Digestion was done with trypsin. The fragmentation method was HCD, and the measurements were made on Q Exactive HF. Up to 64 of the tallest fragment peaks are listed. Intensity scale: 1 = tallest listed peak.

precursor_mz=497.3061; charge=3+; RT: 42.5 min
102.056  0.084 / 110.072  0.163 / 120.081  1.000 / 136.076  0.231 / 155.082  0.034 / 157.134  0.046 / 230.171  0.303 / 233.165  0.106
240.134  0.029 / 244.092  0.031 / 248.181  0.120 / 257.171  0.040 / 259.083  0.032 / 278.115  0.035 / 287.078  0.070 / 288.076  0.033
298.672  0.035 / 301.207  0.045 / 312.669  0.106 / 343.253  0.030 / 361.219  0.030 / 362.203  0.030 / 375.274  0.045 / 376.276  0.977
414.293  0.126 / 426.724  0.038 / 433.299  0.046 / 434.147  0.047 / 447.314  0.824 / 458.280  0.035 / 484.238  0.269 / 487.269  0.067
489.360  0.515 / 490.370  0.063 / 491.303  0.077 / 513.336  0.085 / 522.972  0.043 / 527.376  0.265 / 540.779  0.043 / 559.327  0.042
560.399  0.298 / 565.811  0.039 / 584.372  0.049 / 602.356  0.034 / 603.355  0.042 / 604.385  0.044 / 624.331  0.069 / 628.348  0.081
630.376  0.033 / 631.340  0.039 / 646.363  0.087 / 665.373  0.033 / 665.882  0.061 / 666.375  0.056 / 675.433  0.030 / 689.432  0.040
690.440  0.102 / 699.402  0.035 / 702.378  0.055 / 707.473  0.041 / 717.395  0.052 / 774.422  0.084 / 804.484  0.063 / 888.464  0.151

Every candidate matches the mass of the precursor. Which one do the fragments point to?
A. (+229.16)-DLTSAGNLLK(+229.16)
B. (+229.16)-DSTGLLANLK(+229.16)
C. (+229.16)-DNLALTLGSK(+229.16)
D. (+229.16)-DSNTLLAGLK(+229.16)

(+229.16)-DLTSAGNLLK(+229.16), candidate A. Matched b and y ions stand at 8 for A, 2 for B, 1 for C and 2 for D.

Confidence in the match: very strong, 99%
Peak labels:
* 230.17 = tag ion
* 376.28 = y1
* 458.28 = b2
* 489.36 = y2
* 491.30 = parent-H2O 3+
* 559.33 = b3
* 628.35 = b4-H2O
* 646.36 = b4
* 717.40 = b5
* 774.42 = b6
* 888.46 = b7